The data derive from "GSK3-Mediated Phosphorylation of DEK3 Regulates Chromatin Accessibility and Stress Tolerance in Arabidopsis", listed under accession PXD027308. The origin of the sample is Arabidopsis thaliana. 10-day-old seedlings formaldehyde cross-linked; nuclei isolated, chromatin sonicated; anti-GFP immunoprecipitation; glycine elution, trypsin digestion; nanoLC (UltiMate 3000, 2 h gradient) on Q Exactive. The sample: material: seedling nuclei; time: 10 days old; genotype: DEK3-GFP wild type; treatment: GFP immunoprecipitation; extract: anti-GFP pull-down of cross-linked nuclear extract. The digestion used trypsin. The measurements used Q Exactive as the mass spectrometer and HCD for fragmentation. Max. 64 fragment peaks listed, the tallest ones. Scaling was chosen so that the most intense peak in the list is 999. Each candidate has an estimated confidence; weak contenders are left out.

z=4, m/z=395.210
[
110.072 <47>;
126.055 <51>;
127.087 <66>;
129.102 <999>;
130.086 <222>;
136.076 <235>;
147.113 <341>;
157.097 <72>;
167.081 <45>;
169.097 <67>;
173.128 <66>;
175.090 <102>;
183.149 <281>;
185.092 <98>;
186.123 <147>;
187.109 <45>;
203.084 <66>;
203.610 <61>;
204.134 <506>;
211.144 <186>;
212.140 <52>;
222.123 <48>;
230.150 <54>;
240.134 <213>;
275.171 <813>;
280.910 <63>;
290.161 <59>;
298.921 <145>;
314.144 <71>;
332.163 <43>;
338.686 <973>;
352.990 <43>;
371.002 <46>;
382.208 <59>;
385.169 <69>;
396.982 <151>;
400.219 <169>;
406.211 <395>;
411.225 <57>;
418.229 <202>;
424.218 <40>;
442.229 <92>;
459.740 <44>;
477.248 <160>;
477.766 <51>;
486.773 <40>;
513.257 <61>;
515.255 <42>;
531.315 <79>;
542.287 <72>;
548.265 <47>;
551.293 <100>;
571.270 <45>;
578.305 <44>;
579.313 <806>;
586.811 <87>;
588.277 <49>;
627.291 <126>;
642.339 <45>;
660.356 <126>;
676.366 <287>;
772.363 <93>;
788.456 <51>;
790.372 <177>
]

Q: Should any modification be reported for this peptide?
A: No reportable modification.

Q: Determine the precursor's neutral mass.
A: 1576.811 Da. Working: subtract the proton mass 1.00728 from the m/z, then multiply by 4.

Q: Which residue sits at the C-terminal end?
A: Lysine, i.e. K.

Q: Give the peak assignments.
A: 147.113 -> y1+ | 204.134 -> y2+ | 275.171 -> y3+ | 406.211 -> y4+ | 203.610 -> y4++ | 477.248 -> y5+ | 790.372 -> y8+ | 459.740 -> y9++ | 230.150 -> b2+ | 418.229 -> b4+ | 531.315 -> b5+ | 660.356 -> b6+ | 788.456 -> b7+ | 486.773 -> b9++ | 551.293 -> b10++ | 586.811 -> b11++ | 129.102 -> y1-H2O+ | 130.086 -> y1-NH3+ | 186.123 -> y2-H2O+ | 187.109 -> y2-NH3+ | 588.277 -> y6-H2O+ | 772.363 -> y8-H2O+ | 515.255 -> y10-H2O++ | 212.140 -> b2-H2O+ | 157.097 -> b3-H2O++ | 400.219 -> b4-H2O+ | 642.339 -> b6-H2O+ | 477.766 -> b9-H2O++ | 542.287 -> b10-H2O++ | 167.081 -> PS-H2O internal | 175.090 -> AM-CO internal | 185.092 -> PS internal | 203.084 -> AM internal | 385.169 -> PSEA internal | 442.229 -> EKPS internal

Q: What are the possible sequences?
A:
* KTTSLEKPSEAMAGK (confidence 0.99)

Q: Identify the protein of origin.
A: DEK domain-containing chromatin-associated protein 3 (DEK3, Q9SUA1), residues 15 to 29; the same sequence is also encoded elsewhere (other genes: 3).

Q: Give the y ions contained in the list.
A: y1, y2, y3, y4, y5, y8 and y9.

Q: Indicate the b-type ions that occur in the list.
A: b2, b4, b5, b6, b7, b9, b10 and b11.

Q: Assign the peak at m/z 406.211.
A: m/z 406.211 is labelled y4+, which refers to the last 4 residues (MAGK), charge 1+.